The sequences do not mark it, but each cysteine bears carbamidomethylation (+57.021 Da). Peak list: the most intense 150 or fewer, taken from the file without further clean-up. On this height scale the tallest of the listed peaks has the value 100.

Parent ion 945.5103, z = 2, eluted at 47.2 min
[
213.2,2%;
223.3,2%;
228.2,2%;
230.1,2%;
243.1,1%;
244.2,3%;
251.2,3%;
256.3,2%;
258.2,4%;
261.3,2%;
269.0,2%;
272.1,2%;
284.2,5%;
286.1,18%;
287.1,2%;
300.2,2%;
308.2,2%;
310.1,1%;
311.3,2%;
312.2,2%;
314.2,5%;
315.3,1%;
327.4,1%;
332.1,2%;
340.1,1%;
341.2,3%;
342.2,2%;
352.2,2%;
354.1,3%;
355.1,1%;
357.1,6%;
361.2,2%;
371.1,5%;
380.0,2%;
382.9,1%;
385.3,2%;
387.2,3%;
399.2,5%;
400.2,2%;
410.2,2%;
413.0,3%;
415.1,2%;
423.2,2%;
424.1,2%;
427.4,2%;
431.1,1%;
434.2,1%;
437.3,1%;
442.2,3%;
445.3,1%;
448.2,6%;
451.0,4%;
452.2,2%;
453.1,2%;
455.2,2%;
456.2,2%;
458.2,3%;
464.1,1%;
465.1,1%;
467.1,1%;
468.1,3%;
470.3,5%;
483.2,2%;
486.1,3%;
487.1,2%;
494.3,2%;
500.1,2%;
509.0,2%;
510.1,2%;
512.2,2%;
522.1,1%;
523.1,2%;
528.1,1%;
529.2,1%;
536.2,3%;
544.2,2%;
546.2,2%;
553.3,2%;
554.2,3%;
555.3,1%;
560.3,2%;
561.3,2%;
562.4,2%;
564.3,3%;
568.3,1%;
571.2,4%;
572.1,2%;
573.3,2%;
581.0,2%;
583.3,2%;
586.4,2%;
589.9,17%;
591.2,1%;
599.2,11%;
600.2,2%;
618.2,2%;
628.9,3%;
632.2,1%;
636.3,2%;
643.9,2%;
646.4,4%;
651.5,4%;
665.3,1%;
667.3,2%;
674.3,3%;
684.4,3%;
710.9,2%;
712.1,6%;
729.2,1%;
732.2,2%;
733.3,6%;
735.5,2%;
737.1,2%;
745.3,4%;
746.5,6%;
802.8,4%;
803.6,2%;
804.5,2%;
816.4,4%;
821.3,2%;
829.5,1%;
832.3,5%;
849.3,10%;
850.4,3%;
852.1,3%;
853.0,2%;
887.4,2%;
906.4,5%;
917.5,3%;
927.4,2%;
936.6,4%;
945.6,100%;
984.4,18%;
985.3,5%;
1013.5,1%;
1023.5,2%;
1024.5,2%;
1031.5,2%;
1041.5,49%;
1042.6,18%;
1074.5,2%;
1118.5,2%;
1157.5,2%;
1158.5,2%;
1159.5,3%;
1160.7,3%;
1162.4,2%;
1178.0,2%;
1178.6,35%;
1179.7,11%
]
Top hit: GEVIAELHGPAAALLSGER (99%)
Chemical formula: C82H136N24O27 | Explained intensity: 44% | Bonds covered: 14 of 18 | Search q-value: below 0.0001 | Protein: Probable nicotinate-nucleotide pyrophosphorylase [carboxylating] (nadC, P39666) | Position in protein: 78-96 | Taxon: Bacillus subtilis
Peak identities:
  258.2 a3
  286.1 b3
  361.2 y3
  371.1 a4
  399.2 b4
  400.2 b4 iso1
  442.2 a5
  448.2 y4
  470.3 b5
  561.3 y5
  571.2 a6
  589.9 y12^2
  599.2 b6
  600.2 b6 iso1
  646.4 y13^2
  674.3 y6
  684.4 a7
  745.3 y7
  746.5 y15^2
  816.4 y8
  832.3 b8-NH3
  849.3 b8
  850.4 b8 iso1
  887.4 y9
  906.4 b9
  984.4 y10
  985.3 y10 iso1
  1023.5 y11-H2O
  1041.5 y11
  1042.6 y11 iso1
  1074.5 b11
  1178.6 y12
  1179.7 y12 iso1

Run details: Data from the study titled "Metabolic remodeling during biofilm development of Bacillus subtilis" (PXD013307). The sample was taken from Bacillus subtilis subsp. subtilis NCIB 3610 = ATCC 6051 = DSM 10. The sample: strain: NCIB 3610; material: pellicle biofilm cells; time: 28 h. The digestion used trypsin. These are HCD spectra. Fragment m/z values are accurate only to about 0.5.